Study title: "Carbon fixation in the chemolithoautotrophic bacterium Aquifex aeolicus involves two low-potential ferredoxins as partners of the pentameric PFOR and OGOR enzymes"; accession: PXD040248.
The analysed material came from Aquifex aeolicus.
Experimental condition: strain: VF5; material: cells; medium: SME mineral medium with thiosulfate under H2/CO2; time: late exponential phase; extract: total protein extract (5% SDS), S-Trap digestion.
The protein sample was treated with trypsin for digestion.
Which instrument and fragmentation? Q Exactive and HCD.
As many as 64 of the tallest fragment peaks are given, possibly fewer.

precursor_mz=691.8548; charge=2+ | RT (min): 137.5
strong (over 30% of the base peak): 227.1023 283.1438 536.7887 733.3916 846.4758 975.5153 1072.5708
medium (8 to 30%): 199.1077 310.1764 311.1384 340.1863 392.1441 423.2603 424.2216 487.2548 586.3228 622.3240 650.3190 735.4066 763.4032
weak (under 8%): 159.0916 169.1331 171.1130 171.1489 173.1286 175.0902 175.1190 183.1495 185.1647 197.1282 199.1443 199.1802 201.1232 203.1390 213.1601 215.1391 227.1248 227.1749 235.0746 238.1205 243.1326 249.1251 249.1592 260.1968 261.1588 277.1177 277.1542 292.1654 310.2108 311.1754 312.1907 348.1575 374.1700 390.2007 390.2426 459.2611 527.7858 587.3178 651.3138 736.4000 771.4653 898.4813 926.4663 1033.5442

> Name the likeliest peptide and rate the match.
- YFPEIFYLYK [secure]

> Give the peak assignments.
y2 = 310.1764; y3 = 423.2603; y4 = 586.3228; y5 = 733.3916; y6 = 846.4758; y7 = 975.5153; y8 = 1072.5708; y8(2+) = 536.7887; b2 = 311.1384; b5 = 650.3190; y2-H2O = 292.1654; y8-H2O(2+) = 527.7858; a2 = 283.1438; a5 = 622.3240; int PE-CO = 199.1077; int EI-CO = 215.1391; int PE = 227.1023; int EI = 243.1326; int YL-CO = 249.1592; int IF = 261.1588; int YL = 277.1542; int PEI = 340.1863; int FPE = 374.1700; int EIF = 390.2007; int IFY = 424.2216; int FPEI = 487.2548; int PEIFYL = 763.4032

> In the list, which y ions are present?
y2, y3, y4, y5, y6, y7 and y8.

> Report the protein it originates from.
Uncharacterized protein aq_545 (aq_545, O66822), residues 324 to 333.

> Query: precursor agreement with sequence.
We calculate m/z 691.8552, so the error is -0.6 ppm.